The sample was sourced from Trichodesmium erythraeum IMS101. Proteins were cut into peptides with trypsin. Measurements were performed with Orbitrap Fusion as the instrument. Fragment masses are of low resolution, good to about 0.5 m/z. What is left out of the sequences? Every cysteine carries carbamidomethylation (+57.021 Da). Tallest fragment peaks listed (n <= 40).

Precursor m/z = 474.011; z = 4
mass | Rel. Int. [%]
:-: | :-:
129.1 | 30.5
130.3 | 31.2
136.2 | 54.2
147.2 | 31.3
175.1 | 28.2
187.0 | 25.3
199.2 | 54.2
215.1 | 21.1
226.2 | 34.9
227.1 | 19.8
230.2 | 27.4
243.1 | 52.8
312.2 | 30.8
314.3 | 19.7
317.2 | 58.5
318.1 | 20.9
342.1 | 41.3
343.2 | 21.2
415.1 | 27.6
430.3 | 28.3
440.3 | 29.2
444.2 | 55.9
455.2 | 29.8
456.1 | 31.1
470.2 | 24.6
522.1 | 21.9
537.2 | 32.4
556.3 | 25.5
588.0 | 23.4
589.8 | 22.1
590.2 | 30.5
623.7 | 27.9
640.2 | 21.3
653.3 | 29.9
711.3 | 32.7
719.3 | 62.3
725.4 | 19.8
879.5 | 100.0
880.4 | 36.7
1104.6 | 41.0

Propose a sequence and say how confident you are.
ILTQFDAPKPEDLLHR - 99%

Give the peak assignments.
* 879.5 = y7
* 719.3 = y12^2+
* 444.2 = b8^2+
* 199.2 = a2
* 1104.6 = y9
* 880.4 = y7 M+1
* 456.1 = b4
* 312.2 = y2
* 653.3 = y5
* 440.3 = y7^2+
* 175.1 = y1
* 556.3 = b10^2+ or y14^3+

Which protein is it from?
DUF790 family protein (Tery_2122, Q113G7), residues 146 to 161.

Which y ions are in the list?
y1, y2, y5, y7, y9 and y12.

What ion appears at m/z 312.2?
m/z 312.2: y2, the last 2 residues (HR), charge 1+.